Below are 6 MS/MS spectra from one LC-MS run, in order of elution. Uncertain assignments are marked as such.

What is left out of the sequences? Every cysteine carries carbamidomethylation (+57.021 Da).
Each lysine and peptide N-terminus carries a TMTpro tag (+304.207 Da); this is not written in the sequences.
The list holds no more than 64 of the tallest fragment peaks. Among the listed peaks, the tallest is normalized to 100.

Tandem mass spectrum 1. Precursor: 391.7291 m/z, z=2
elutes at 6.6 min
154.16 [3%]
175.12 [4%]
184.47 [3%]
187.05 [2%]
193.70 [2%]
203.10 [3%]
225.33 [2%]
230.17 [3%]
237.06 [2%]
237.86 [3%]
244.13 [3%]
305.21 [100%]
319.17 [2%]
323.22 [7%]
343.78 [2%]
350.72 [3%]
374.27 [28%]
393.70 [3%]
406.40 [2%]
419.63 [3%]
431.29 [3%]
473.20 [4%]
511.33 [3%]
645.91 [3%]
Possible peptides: none found

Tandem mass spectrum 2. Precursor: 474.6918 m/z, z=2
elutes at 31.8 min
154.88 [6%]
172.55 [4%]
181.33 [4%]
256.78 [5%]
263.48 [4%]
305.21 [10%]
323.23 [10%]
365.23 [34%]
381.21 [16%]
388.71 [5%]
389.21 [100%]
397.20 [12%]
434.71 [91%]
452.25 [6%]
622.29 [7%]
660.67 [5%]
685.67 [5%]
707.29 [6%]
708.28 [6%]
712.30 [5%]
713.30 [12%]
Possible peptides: unassigned

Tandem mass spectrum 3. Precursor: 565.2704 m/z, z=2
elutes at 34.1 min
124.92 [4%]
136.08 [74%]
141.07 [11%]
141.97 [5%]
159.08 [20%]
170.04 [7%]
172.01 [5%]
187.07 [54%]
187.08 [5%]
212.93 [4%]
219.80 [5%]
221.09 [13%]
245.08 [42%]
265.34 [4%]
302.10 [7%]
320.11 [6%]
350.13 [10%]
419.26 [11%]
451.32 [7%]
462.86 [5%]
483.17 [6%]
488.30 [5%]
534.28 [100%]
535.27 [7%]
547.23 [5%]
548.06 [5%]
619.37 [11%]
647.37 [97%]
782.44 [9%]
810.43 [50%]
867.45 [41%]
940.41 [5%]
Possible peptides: {"NDIYGED": "95%"}
Calculated mass: 1128.5260 Da; Bond coverage: 5 of 6; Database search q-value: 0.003; Protein: Rab GDP dissociation inhibitor beta (Gdi2, Q61598); Position in protein: 439-445
Peak identities: 534.28 b2; 647.37 b3; 136.08 imm. Y; 187.07 int GE; 810.43 b4; 245.08 y2-H2O; 867.45 b5; 159.08 int GE-CO; 221.09 int YG; 619.37 a3; 419.26 b1; 350.13 int YGE; 782.44 a4; 302.10 y3-H2O; 483.17 y4; 320.11 y3

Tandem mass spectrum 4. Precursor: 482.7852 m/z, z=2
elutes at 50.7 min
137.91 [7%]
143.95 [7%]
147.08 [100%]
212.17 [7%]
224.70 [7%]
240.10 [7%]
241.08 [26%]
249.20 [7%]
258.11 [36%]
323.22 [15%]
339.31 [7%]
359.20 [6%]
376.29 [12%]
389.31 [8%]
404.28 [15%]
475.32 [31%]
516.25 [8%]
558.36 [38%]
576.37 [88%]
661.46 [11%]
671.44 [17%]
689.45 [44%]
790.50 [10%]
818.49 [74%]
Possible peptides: unknown

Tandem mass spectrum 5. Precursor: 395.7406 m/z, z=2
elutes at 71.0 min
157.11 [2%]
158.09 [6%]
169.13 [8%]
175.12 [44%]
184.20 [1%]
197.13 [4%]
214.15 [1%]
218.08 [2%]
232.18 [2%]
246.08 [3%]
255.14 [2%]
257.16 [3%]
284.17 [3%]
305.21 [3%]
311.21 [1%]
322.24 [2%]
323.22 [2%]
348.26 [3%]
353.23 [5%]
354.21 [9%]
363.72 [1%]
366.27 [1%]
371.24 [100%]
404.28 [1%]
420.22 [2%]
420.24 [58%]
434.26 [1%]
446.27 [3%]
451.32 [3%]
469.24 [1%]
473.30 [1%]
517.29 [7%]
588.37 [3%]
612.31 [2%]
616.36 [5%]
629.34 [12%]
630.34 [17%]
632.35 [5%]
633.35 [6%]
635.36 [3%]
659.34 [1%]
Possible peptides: unknown

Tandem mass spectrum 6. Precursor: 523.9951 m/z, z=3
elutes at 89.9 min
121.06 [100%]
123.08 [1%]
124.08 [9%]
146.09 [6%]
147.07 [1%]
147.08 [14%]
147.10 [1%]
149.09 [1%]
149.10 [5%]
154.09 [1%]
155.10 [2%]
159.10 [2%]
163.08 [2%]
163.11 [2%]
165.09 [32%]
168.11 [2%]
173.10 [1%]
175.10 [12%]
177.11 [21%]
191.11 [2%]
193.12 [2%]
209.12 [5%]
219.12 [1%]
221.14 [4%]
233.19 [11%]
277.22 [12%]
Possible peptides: none found

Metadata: Derived from Mus musculus. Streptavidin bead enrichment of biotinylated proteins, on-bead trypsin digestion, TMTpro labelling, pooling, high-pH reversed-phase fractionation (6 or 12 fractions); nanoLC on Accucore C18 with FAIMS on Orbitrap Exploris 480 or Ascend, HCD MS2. Conditions of this sample: extract: streptavidin-enriched biotinylated proteins; fraction: fraction 12. Digested with trypsin. Fragmentation technique: HCD.